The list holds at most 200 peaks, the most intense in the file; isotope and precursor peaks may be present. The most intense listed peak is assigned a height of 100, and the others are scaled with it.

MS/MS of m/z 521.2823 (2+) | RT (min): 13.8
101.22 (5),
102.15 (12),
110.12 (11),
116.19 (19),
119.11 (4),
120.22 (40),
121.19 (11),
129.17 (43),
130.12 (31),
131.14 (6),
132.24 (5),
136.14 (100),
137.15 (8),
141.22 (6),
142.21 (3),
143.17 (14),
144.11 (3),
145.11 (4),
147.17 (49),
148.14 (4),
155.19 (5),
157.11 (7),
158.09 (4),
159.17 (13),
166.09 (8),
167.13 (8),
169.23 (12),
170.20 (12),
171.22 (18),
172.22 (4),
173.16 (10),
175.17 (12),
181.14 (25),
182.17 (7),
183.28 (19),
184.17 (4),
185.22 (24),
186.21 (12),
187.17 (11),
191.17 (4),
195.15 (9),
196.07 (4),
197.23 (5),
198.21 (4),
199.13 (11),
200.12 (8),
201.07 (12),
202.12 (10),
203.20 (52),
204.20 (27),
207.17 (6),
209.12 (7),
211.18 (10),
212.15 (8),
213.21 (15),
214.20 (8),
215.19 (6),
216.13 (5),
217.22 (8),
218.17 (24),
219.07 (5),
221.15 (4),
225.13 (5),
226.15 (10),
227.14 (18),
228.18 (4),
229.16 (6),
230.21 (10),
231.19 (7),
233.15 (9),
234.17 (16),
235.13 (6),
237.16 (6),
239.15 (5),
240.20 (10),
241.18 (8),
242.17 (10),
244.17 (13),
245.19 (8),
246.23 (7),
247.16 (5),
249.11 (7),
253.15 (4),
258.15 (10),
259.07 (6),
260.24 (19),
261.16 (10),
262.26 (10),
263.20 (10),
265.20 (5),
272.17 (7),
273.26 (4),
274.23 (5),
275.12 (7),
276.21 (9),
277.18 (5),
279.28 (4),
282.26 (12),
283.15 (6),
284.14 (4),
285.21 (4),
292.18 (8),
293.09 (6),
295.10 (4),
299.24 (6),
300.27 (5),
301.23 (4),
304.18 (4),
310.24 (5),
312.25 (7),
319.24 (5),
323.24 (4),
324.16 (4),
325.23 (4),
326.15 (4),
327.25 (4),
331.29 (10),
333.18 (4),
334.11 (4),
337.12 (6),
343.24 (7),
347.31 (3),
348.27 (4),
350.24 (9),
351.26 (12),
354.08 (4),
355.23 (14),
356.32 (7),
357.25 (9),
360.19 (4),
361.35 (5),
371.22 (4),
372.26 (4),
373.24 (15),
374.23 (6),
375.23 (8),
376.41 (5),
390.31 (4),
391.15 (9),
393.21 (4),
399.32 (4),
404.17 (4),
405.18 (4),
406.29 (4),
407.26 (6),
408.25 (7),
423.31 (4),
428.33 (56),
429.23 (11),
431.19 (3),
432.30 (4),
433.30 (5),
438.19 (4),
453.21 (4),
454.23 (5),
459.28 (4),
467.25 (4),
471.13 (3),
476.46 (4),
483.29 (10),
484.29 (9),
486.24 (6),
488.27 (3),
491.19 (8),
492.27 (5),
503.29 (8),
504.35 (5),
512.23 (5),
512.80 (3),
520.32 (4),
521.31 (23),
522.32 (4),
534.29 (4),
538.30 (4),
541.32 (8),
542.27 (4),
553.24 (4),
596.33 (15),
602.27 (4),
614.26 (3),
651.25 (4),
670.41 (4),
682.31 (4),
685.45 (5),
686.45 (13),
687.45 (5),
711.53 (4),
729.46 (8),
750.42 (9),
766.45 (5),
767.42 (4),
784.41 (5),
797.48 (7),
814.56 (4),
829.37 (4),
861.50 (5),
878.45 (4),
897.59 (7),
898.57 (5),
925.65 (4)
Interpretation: QENEIPLAK [confident]
PTMs: none; Formula: C45H76N12O16; Monoisotopic mass: 1040.5502 Da; Bonds covered: 7 of 8; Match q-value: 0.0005; Organism: Apis mellifera; Observed mass: 1040.550 Da
Identified fragments:
- y1-18, 129.17
- y1, 147.17
- y2, 218.17
- a2, 230.21
- b2-18, 240.20
- b2, 258.15
- y3, 331.29
- b3-17, 355.23
- y4, 428.33
- y4 M+1, 429.23
- b4-18, 483.29
- y5, 541.32
- b5-18, 596.33
- b5, 614.26
- y6, 670.41

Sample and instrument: This one is from Apis mellifera. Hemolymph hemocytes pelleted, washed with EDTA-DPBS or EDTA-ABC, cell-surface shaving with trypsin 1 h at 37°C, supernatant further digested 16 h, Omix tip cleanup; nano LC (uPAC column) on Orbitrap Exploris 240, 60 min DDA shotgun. Sample conditions: material: hemocytes; extract: cell-surface tryptic shaving peptides. The peptides result from digestion with trypsin. Measured on Orbitrap Exploris 240 (HCD). Fragment tolerance: 0.5 m/z.